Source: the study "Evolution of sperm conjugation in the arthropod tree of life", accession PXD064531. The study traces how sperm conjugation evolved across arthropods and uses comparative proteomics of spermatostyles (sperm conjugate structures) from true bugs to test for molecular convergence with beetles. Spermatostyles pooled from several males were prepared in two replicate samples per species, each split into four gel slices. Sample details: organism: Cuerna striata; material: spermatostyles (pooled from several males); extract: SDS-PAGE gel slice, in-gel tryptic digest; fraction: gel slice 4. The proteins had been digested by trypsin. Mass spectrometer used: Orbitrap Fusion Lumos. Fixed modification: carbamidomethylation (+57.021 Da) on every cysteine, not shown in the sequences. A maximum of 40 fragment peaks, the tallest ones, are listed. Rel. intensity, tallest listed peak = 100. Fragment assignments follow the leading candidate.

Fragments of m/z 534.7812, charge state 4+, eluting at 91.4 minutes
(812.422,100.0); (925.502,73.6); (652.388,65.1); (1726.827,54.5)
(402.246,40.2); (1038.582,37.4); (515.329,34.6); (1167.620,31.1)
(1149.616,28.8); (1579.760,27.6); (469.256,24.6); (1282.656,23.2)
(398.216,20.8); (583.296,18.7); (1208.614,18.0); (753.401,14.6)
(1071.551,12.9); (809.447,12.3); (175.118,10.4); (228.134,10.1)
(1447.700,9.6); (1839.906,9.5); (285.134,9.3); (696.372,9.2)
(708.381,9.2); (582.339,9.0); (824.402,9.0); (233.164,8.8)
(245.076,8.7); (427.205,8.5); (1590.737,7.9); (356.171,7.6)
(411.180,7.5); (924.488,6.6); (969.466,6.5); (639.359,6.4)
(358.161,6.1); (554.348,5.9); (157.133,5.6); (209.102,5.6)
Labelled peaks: 175.118 -> y1 +R | 402.246 -> y4 +GVA | 515.329 -> y5 +L | 652.388 -> y6 +H | 812.422 -> y7 +C | 925.502 -> y8 +L | 1038.582 -> y9 +L | 1167.620 -> y10 +E | 1282.656 -> y11 +D | 398.216 -> b3 +IFH | 469.256 -> b4 +A | 582.339 -> b5 +I | 639.359 -> b6 +G | 753.401 -> b7 +N | 969.466 -> b9 +TD | 1149.616 -> y10-H2O | 233.164 -> a2 | 554.348 -> a5 | 209.102 -> int(HA) | 228.134 -> int(GVA) | 245.076 -> int(DE) | 285.134 -> int(FH) | 356.171 -> int(FHA) | 358.161 -> int(DEL) | 411.180 -> int(LCH)
ID: IFHAIGNTDELLCHLGVAR
Reliability: 0.99
Competing matches: n/a
Modifications: only the fixed ones
Calculated mass: 2135.0946 Da
Precursor mass error: +0.5 ppm
Intensity explained: 73%
Cleavages seen: 14 of 18
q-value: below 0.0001
Protein match: Cobalamin adenosyltransferase-like domain-containing protein (g.24674, A0A1B6F9R1)
Location: 68-86
Neutral mass: 2135.096 Da